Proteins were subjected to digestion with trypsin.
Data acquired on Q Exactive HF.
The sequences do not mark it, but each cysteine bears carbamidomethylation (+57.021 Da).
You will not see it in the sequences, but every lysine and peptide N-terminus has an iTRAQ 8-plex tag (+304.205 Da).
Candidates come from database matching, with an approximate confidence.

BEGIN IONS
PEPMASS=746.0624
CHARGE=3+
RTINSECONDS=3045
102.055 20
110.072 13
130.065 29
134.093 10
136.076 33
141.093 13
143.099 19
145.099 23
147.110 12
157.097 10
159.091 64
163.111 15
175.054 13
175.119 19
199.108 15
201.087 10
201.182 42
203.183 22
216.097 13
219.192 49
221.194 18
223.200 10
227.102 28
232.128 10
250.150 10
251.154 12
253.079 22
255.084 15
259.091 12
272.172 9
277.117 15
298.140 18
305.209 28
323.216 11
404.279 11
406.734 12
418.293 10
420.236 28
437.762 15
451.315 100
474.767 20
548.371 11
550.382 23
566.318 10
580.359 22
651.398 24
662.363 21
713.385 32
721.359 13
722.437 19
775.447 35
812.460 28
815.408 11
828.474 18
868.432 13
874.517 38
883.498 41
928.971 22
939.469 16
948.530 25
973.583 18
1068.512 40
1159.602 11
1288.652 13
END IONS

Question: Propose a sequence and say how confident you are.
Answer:
  GFGFVAFEEPEAAEK [secure]

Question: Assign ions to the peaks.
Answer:
y(1): 451.32
b(6): 883.50
b(4): 713.39
b(5): 812.46
y(6): 948.53
y(3): 651.40
y(14)-H2O^2: 928.97
y(2): 580.36
imm. E: 102.06
y(6)^2: 474.77
y(4): 722.44
internal PEA: 298.14
b(9): 1288.65
b(8): 1159.60
b(3): 566.32
Likely interfering peptide: DAETFAEWGVDYVK/3 at m/z 746.72, with y(2) 550.38, y(4) 828.47, b(5) 868.43, b(6) 939.47, b(7) 1068.51